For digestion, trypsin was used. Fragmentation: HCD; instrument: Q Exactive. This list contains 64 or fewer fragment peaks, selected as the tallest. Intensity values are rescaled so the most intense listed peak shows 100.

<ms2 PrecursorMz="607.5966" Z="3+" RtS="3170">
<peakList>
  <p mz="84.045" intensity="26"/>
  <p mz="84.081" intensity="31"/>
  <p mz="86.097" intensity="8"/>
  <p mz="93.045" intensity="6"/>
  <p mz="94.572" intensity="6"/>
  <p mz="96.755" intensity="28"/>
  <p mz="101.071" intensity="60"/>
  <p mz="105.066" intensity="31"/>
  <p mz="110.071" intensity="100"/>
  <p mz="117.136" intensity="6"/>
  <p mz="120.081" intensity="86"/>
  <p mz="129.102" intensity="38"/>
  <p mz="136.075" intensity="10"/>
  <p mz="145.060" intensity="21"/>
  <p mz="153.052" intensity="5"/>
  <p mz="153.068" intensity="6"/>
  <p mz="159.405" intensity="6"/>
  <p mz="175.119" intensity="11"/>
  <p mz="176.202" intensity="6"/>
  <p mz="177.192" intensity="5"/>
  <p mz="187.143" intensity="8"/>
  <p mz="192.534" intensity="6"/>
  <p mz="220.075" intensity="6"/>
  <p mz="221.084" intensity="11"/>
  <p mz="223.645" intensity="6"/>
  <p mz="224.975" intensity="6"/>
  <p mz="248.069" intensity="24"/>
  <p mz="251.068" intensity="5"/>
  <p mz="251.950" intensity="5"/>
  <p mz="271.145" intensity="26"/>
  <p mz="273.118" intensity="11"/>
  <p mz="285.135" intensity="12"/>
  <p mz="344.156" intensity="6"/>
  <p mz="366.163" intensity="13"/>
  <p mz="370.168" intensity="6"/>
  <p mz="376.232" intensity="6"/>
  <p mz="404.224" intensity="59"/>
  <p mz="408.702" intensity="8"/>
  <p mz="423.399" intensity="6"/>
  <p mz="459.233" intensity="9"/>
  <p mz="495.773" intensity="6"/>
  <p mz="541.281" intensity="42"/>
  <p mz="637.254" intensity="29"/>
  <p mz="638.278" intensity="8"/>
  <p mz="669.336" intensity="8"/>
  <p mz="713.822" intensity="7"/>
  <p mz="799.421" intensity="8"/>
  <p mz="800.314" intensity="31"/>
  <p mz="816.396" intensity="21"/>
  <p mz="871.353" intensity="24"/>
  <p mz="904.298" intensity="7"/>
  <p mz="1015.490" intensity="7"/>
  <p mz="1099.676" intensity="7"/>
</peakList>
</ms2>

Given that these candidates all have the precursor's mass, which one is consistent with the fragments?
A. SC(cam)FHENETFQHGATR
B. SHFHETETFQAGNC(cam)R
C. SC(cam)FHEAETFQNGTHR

Candidate A, SC(cam)FHENETFQHGATR. Count of matched b and y ions: 10 for A, 3 for B and 3 for C.

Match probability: 0.99
Fragment matches: E-H2O immonium at 84.045, Q immonium at 101.071, H immonium at 110.071, F immonium at 120.081, y1 at 175.119, a2 at 220.075, b2 at 248.069, y5++ at 271.145, FH internal at 285.135, y4 at 404.224, y7++ at 408.702, y8++ at 459.233, y5 at 541.281, y6 at 669.336, y12++ at 713.822, y7 at 816.396
Further peaks fit a co-eluting peptide: SGQAAYGNMC(cam)R (2+), giving b2 at 145.060, b3 at 273.118, b4 at 344.156, y5 at 637.254, y6 at 800.314, y7 at 871.353